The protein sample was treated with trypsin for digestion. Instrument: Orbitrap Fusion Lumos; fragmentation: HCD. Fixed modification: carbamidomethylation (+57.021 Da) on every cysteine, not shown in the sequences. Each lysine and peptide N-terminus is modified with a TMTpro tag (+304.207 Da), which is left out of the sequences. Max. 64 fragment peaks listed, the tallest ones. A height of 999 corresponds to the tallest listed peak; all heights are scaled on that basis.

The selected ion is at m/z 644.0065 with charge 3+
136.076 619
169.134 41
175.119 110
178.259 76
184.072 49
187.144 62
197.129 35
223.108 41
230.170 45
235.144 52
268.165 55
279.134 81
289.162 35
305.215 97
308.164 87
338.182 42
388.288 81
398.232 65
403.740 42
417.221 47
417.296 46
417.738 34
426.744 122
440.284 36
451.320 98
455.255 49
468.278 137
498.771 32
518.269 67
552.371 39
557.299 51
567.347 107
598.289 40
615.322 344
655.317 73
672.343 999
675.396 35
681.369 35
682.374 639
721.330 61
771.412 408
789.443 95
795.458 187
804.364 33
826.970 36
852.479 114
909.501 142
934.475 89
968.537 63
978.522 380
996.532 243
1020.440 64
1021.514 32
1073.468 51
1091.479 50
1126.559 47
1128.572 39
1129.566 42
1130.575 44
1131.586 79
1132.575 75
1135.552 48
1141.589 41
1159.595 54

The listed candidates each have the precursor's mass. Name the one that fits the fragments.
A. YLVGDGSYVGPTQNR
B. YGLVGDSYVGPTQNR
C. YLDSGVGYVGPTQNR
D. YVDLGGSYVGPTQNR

Candidate D, YVDLGGSYVGPTQNR. Compare the matched b and y ions: 15 for A, 14 for B, 12 for C and 19 for D.

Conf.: 99%
Fragment assignments:
y6+	672.343
b3+	682.374
imm Y	136.076
y7+	771.412
b7-H2O+	978.522
y5+	615.322
b7+	996.532
b4+	795.458
b6+	909.501
b1+	468.278
b5+	852.479
y1+	175.119
b2+	567.347
cleaved tag	305.215
y8+	934.475
y5++	308.164
y6-NH3+	655.317
y4+	518.269
a7+	968.537
b8+	1159.595
y11+	1135.552
y3+	417.221
b8-H2O+	1141.589
y5-NH3+	598.289
a1+	440.284
y2+	289.162
y9+	1021.514